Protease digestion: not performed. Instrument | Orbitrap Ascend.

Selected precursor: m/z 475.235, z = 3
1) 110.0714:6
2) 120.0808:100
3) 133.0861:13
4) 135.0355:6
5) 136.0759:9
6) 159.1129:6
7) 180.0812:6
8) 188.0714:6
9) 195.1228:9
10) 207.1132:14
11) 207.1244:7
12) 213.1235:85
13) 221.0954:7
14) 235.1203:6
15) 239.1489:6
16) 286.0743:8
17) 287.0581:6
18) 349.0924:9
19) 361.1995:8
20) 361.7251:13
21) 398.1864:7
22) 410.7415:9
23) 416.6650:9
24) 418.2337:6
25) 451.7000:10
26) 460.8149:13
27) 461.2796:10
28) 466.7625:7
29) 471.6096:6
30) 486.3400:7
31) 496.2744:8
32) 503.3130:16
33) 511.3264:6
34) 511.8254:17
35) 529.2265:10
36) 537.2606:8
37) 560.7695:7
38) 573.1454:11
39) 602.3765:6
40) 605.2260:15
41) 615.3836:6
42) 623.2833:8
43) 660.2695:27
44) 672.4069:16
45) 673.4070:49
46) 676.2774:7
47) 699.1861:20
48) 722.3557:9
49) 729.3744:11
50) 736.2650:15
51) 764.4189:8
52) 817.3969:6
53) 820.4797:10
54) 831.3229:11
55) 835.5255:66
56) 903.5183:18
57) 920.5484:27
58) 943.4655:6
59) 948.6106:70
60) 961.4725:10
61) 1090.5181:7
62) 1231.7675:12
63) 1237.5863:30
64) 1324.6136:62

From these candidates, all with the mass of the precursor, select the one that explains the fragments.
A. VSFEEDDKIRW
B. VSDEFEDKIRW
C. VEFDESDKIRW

Chosen: A (VSFEEDDKIRW). Matched b and y ions by option: 6 for A, 4 for B and 3 for C.

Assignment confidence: 0.99
Labelled peaks: {"imm(F)": 120.0808, "a2": 159.1129, "y2": 361.1995, "y4": 602.3765, "y7-H2O": 943.4655, "y7": 961.4725, "y8": 1090.5181, "y9": 1237.5863, "y10": 1324.6136}